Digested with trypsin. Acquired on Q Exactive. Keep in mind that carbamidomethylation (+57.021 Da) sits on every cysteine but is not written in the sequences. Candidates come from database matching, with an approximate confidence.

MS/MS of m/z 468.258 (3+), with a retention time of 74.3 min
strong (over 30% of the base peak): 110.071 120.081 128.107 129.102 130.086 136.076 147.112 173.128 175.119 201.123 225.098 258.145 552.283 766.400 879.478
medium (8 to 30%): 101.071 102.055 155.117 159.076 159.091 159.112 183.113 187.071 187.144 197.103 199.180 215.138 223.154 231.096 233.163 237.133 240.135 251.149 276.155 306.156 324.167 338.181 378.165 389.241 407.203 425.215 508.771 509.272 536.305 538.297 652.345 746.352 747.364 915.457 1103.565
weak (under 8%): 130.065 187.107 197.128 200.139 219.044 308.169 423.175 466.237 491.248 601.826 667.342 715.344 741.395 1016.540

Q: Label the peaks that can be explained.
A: 102.055: imm. E; 110.071: imm. H; 120.081: imm. F; 129.102: y1-H2O; 130.086: y1-NH3; 147.112: y1; 159.112: int. VS-CO; 173.128: a2; 183.113: b2-H2O; 187.107: int. VS; 187.144: int. IT-CO; 197.103: int. SH-CO; 197.128: int. IT-H2O; 201.123: b2; 215.138: int. IT; 223.154: int. HI-CO; 225.098: int. SH; 231.096: int. TE; 251.149: int. HI; 258.145: y2-H2O; 276.155: y2; 306.156: int. VSH-H2O; 324.167: int. VSH; 338.181: int. SHI; 378.165: int. TEF; 389.241: y3; 425.215: int. TVSH; 491.248: int. ITEF; 508.771: y8 2+; 509.272: y8 2+ M+1; 536.305: y4; 552.283: y9 2+; 601.826: y10 2+; 652.345: y11 2+; 766.400: y6; 879.478: y7; 1016.540: y8; 1103.565: y9

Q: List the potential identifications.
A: VTVSHITEFIEK (99%)

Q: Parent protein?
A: Testis-expressed protein 2 (MEDL_28908, A0A8S3S7M4), residues 109 to 120.

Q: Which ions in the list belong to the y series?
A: y1, y2, y3, y4, y6, y7, y8, y9, y10 and y11.